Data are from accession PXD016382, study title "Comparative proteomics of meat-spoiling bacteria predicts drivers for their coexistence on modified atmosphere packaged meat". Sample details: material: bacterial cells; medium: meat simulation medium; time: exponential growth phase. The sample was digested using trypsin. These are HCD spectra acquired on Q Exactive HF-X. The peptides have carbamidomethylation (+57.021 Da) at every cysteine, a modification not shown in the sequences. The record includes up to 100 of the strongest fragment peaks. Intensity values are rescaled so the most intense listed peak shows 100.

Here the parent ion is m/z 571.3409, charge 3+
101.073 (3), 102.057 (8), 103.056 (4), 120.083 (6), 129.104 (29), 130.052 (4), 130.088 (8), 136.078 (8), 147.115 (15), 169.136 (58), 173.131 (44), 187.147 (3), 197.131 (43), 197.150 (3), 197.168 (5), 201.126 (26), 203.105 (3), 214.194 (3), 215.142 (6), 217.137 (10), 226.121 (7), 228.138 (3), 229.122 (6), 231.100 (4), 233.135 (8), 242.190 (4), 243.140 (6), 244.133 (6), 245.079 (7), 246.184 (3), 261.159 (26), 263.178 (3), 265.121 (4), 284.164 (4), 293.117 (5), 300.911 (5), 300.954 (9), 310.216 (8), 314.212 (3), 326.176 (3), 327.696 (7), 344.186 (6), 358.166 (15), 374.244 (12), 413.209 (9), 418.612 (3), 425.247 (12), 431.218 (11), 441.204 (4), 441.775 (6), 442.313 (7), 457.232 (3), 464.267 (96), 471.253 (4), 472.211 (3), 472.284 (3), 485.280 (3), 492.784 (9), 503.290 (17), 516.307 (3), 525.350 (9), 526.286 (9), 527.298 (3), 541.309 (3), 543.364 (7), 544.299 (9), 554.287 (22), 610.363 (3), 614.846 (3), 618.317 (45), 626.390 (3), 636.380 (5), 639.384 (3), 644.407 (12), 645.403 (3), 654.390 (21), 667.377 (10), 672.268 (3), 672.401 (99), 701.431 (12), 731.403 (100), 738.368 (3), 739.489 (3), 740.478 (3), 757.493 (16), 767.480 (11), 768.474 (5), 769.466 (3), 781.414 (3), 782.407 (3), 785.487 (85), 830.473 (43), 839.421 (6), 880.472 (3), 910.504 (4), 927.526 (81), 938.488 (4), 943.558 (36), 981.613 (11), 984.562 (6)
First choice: KLSLTEIPVIDEINK
Probability: 99%
Modifications: none | Theoretical neutral mass: 1710.9768 Da | Mass error: +14.1 ppm | Matched intensity: 80% | Cleavages seen: 10 of 14 | Protein's organism: Carnobacterium maltaromaticum | Precursor neutral mass: 1711.001 Da
Peak assignments:
102.057  Imm-E
129.104  y1-H2O
130.088  y1-NH3
147.115  y1
169.136  internal PV-CO
173.131  internal LS-CO
187.147  internal LT-CO
197.131  internal PV
201.126  internal LS
203.105  internal TE-CO
214.194  a2
215.142  internal LT
228.138  internal IN
229.122  internal ID
231.100  internal TE
242.190  b2
243.140  y4-H2O^2
244.133  y2-NH3
245.079  internal DE
261.159  y2
263.178  b5-H2O^2
310.216  internal IPV
314.212  internal LSL
326.176  internal LTE-H2O
327.696  b6-H2O^2
344.186  internal LTE
358.166  internal IDE
374.244  y3
425.247  internal PVID
431.218  internal SLTE
441.775  b8^2
457.232  internal VIDE
464.267  y8^2
471.253  internal IDEI
472.211  internal DEIN
485.280  y4-H2O
503.290  y4
525.350  b5-H2O
554.287  internal PVIDE
618.317  y5
644.407  a6
654.390  b6-H2O
667.377  internal PVIDEI
672.401  b6
731.403  y6
757.493  a7
767.480  b7-H2O
785.487  b7
830.473  y7
910.504  y8-NH3
927.526  y8
981.613  b9